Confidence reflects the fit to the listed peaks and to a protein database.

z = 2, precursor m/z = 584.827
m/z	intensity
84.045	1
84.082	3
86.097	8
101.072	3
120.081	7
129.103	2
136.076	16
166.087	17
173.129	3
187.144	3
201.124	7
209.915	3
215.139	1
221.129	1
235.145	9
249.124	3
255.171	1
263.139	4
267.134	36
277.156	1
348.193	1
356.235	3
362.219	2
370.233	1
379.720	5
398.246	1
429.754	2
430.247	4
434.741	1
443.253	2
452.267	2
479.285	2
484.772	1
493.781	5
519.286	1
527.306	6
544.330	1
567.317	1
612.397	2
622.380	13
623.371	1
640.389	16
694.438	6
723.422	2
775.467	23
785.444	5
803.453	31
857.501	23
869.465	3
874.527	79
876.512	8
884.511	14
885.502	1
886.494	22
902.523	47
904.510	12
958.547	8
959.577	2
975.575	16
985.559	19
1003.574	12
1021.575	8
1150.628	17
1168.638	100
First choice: QRNKLYVTF (0.99)
Molecular formula: C54H85N15O14
Calculated monoisotopic mass: 1167.6400 Da
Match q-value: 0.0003
Precursor neutral mass: 1167.639 Da
Order not shown by the fragments: Q1-K4
Peak labels: 84.045 -> Q-NH3 immonium, 84.082 -> K-NH3 immonium, 86.097 -> L/I immonium, 101.072 -> a1, 120.081 -> F immonium, 136.076 -> Y immonium, 166.087 -> y1, 249.124 -> y2-H2O, 267.134 -> y2, 348.193 -> y3-H2O, 443.253 -> b7-NH3++, 527.306 -> b4, 612.397 -> a5, 622.380 -> b5-H2O, 640.389 -> b5, 785.444 -> b6-H2O, 803.453 -> b6, 874.527 -> a7, 884.511 -> b7-H2O, 885.502 -> b7-NH3, 902.523 -> b7, 975.575 -> a8, 985.559 -> b8-H2O, 1003.574 -> b8

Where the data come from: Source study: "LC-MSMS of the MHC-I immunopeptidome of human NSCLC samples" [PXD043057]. Organism(s): Homo sapiens. Sample conditions: material: lung tumor tissue; clinical group: non-small cell lung carcinoma; extract: MHC class I immunoprecipitation (W6/32), eluted peptides. Note that the peptides were measured with no protease digestion. These spectra were measured on orbitrap.